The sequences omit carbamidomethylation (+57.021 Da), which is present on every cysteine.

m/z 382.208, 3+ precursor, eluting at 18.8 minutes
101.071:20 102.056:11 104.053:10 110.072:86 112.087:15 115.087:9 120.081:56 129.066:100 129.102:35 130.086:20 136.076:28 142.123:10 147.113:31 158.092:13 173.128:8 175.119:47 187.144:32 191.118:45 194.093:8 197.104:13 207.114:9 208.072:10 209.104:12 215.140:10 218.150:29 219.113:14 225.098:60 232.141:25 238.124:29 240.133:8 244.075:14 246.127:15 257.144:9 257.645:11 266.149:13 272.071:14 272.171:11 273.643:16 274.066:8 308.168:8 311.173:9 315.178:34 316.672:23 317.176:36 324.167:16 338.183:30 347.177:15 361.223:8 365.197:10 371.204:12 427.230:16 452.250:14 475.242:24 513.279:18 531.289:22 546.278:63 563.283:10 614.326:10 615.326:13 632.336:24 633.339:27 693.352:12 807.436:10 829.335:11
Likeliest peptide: LSHVQQAYAK
Probability correct: 0.90
PTMs: none
Formula: C51H81N15O15
Calculated mass: 1143.6037 Da
Matched intensity: 23%
Bond coverage: 4 of 9
Observed mass: 1143.602 Da
Order taken from the database: L1-H3, V4-Q6, A7-Y8
Fragment annotation:
ion	m/z
imm Q	101.07
imm H	110.07
y1-18	129.10
y1-17	130.09
imm Y	136.08
y1	147.11
a2	173.13
y2	218.15
b3	338.18
y4	452.25
y5-17	563.28
y7	807.44

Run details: The protein sample was treated with trypsin for digestion. Data were collected with HCD fragmentation on Q Exactive HF.